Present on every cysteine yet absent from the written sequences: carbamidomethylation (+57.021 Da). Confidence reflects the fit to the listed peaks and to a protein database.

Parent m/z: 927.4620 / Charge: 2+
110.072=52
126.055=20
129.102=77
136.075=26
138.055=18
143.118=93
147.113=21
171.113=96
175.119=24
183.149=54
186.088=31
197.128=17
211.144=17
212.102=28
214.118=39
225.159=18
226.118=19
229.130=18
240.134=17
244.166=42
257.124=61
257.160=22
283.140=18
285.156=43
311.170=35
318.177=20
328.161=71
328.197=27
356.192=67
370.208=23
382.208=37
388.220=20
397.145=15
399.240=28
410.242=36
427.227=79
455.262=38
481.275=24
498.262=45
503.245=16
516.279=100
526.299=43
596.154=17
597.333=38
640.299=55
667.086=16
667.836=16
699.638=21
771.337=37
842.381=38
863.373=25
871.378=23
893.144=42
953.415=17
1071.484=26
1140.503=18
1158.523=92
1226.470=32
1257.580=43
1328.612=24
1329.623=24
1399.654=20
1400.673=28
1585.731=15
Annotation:
mz,ion
110.072,imm(H)
129.102,y1-H2O
143.118,a2
147.113,y1
171.113,b2
186.088,int. GGA
214.118,int. VGG
244.166,y2
257.124,int. GGAA
285.156,int. VGGA
370.208,y4-H2O
388.220,y4
397.145,int. HN(+0.98)GS
455.262,b6
503.245,y5
526.299,b7
597.333,b8
640.299,y6
667.836,b15-NH3^2
771.337,y7
842.381,y8
953.415,y9-NH3
1071.484,y10
1140.503,y11-H2O
1158.523,y11
1257.580,y12
1328.612,y13
1329.623,y13 isotope
1399.654,y14
Candidates:
  AVVGGAAAVSTQAMHN(+0.98)GSPK [very high]
Modifications: deamidation on N16; Matched intensity: 51%; From protein: Leucine-rich repeat and calponin homology domain-containing protein 4 (LRCH4, O75427); Protein positions: 440-459; Observed mass: 1852.909 Da; Order taken from the database: A1-V2, V3-A6, T11-Q12, G17-S18

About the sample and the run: Organism of origin: Homo sapiens. The proteins had been digested by trypsin. Fragmentation | HCD.